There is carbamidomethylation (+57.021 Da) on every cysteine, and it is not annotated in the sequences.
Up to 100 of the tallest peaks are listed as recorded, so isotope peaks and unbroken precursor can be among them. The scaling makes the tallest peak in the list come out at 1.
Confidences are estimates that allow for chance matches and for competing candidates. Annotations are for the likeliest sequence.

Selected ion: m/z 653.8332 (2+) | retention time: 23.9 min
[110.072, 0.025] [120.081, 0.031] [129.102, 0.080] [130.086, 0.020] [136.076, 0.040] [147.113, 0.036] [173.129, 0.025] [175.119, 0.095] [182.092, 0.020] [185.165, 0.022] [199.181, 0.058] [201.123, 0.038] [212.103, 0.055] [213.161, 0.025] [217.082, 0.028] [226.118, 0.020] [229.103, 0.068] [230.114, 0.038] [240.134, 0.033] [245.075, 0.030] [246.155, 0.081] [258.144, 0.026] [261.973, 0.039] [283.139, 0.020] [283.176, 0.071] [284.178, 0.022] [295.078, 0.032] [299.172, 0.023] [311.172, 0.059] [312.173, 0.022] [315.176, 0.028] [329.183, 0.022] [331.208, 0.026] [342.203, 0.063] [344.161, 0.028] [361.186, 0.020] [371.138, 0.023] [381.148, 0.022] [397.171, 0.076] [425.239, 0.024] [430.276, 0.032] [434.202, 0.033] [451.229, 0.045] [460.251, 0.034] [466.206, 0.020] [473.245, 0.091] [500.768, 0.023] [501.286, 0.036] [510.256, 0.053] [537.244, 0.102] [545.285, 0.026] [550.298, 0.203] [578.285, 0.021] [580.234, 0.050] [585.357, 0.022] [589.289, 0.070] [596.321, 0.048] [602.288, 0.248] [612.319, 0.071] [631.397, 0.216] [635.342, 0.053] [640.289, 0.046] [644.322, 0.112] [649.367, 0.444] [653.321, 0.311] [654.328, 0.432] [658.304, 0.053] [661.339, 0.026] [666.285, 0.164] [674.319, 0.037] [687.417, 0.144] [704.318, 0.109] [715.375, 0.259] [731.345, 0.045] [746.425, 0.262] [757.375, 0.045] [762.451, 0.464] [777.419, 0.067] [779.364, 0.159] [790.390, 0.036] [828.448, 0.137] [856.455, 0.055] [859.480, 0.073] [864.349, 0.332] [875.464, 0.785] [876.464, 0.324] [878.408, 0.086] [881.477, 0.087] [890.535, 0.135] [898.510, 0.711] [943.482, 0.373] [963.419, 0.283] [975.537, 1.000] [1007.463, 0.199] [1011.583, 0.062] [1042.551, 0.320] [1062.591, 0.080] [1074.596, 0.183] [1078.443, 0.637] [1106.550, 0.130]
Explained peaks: y1 +R at 175.119 | y3 +FE at 451.229 | y4 +V at 550.298 | y5 +V at 649.367 | y6 +L at 762.451 | y7 +K at 890.535 | y9 +GD at 1062.591 | y10++ +E at 596.321 | b2 +DE at 245.075 | b6 at 658.304 | b7 +V at 757.375 | y3-NH3 at 434.202 | b6-H2O at 640.289 | a2 at 217.082 | immonium F at 120.081
ID: DEGDKLVVFER
How sure: 99%
Molecular formula: C57H91N15O20
Explained intensity: 15%
Bond coverage: 8 of 10
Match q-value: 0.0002
Protein match: 1,4-alpha-glucan branching enzyme (PPAR00522_LOCUS14959, A0A7S0YKA0)
Precursor neutral mass: 1305.652 Da
Order taken from the database: G3-D4, F9-E10

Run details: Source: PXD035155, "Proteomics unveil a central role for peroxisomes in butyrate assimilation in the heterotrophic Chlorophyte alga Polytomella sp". The sample material stems from Polytomella sp. SAG 198.80. The digesting enzyme was trypsin. Data acquired on Q Exactive HF.